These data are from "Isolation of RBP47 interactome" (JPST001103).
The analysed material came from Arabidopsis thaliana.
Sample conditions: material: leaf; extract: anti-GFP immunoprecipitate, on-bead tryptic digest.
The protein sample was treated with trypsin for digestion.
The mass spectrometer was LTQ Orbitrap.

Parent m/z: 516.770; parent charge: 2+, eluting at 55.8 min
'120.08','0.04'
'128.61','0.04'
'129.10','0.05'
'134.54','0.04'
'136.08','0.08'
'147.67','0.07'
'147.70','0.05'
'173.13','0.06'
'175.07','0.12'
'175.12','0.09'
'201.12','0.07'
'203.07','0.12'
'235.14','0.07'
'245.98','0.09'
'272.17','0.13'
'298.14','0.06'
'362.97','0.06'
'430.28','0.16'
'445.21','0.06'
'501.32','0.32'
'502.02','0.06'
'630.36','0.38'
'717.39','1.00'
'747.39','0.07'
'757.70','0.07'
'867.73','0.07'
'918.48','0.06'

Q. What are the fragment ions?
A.
* 175.12 = y1
* 430.28 = y4
* 501.32 = y5
* 630.36 = y6
* 717.39 = y7
* 203.07 = b2
* 298.14 = b3-H2O
* 175.07 = a2
* 173.13 = internal SL-CO
* 201.12 = internal SL

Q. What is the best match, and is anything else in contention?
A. DSLSEAAALR (confidence 99%)

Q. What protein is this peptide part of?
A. Exocyst complex component SEC10a (SEC10a, X5JA13), residues 553 to 562; number of other genes with the same peptide: 5.

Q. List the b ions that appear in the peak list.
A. b2.

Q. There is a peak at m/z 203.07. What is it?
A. The peak at m/z 203.07 comes from b2, that is, the first 2 residues (DS), charge 1+.

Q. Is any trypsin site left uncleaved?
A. Missed cleavages: none.